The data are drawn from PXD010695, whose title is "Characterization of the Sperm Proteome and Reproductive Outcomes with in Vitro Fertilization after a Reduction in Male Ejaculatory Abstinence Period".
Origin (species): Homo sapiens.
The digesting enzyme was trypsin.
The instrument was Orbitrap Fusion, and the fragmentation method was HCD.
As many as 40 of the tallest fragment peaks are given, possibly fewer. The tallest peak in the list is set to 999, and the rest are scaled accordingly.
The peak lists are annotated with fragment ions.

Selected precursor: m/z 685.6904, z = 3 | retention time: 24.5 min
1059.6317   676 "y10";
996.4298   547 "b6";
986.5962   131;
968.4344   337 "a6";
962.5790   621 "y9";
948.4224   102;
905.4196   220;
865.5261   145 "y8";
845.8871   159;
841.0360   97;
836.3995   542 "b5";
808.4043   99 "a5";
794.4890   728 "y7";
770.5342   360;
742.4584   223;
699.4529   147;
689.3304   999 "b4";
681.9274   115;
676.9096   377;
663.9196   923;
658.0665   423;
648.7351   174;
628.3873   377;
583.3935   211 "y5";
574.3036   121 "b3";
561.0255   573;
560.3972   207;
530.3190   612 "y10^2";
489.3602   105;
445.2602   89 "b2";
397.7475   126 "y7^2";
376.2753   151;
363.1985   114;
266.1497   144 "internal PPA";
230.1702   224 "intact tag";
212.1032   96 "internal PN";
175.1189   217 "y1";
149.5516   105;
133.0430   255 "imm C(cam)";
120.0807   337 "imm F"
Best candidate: (tmt)-SQEDFC(cam)PPAPNPVLVR
ID confidence: 99%
PTMs: a TMT 6/10/11-plex tag on the N-terminus and carbamidomethylation on C6; Calculated monoisotopic mass: 2054.0458 Da; Explained intensity: 58%; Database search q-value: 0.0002; Measured neutral mass: 2054.049 Da